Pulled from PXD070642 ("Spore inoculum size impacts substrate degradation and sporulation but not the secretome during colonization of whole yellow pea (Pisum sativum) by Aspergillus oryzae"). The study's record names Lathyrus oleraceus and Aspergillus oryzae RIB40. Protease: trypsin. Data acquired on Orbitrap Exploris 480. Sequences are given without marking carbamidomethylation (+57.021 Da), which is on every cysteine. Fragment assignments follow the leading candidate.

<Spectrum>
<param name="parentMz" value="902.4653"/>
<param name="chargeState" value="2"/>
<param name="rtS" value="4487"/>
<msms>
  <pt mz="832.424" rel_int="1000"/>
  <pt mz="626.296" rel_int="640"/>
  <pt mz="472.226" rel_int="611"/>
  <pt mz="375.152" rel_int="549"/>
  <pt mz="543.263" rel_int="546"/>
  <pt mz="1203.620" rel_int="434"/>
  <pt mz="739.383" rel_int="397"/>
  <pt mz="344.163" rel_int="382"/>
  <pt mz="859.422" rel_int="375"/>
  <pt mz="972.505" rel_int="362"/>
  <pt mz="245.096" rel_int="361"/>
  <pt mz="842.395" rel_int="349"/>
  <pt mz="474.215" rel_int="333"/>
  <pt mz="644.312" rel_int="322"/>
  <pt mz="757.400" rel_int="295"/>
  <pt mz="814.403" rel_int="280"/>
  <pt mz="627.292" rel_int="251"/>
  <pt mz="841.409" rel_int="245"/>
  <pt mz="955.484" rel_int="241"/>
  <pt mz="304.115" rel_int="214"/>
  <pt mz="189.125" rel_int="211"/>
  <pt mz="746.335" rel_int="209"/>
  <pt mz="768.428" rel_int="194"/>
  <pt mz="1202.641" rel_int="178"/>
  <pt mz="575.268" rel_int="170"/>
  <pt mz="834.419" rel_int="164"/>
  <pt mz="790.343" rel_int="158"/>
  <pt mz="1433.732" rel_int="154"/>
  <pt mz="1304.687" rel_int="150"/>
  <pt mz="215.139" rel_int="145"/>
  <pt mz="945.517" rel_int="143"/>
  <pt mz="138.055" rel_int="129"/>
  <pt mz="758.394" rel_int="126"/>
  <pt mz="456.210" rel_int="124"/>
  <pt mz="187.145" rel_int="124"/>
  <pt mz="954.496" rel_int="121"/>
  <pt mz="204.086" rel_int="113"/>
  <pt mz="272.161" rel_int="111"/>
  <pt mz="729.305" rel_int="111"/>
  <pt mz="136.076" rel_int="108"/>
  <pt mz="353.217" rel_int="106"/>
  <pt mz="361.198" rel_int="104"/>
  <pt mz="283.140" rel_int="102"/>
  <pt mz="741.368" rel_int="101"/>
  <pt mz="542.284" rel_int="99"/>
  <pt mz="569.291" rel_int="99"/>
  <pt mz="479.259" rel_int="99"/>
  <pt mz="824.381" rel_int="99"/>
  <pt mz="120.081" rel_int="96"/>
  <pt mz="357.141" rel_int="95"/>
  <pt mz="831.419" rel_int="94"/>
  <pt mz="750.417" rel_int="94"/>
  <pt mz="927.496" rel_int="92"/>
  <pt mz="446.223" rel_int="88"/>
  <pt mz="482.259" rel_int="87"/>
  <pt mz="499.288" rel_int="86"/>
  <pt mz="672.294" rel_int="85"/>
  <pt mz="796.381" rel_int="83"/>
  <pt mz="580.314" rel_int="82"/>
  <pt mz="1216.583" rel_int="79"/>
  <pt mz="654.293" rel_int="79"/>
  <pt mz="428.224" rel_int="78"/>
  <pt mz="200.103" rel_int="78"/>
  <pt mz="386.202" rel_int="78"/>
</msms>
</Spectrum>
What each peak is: y2 = 189.13, y8 = 832.42, y9 = 945.52, b3 = 304.12, b4 = 375.15, b5 = 474.22, b6 = 575.27, b8 = 746.34, b9 = 859.42, b10 = 972.51, b12 = 1216.58, y3-H2O = 272.16, y8-CH4SO = 768.43, y8-H2O = 814.40, y9-H2O = 927.50, b4-H2O = 357.14, b5-H2O = 456.21, b7-NH3 = 672.29, b8-NH3 = 729.31, b9-H2O = 841.41, b9-NH3 = 842.40, b10-H2O = 954.50, b10-NH3 = 955.48, a5 = 446.22, a9 = 831.42, int TL-CO = 187.15, int QA = 200.10, int TL = 215.14, int PM[+15.9949] = 245.10, int PM[+15.9949]V = 344.16, int PM[+15.9949]VQ = 472.23, int PM[+15.9949]VQA = 543.26, int PM[+15.9949]VQAT = 644.31
Peptide call: STDAVTNGLIPM[+15.9949]VQATLG, probability 0.99
Chemical formula: C76H130N20O28S | Precursor mass error: +4.2 ppm | Share of listed intensity explained: 63% | Bond coverage: 9 of 17 | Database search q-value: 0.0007 | Order not shown by the fragments: S1-D3, N7-G8, P11-M12, V13-T16, L17-G18